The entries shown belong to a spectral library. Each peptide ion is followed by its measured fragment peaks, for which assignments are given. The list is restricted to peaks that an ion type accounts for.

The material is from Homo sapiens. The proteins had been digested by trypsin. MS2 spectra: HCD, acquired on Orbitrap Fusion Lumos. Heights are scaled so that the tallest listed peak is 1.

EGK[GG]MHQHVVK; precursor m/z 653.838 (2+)
129.102|0.100 <y1-H2O>; 147.112|0.165 <y1>; 246.181|0.397 <y2>; 345.249|0.070 <y3>;
429.209|0.082 <b3>; 472.711|0.107 <b7-H2O++>; 481.717|0.061 <b7++>; 482.307|0.114 <y4>;
522.245|0.123 <b8-H2O++>; 531.250|0.206 <b8++>; 560.805|0.058 <y8++>; 571.780|0.146 <b9-H2O++>;
580.784|0.187 <b9++>; 589.315|0.137 <y9++>; 610.366|0.116 <y5>; 644.832|1.000 <precursor-H2O++>;
679.298|0.059 <b5-H2O>; 747.425|0.170 <y6>; 878.466|0.192 <y7>; 944.416|0.092 <b7-H2O>;
962.423|0.095 <b7>; 1043.483|0.119 <b8-H2O>; 1061.493|0.169 <b8>; 1142.552|0.068 <b9-H2O>;
1160.560|0.105 <b9>
Match confidence: almost certain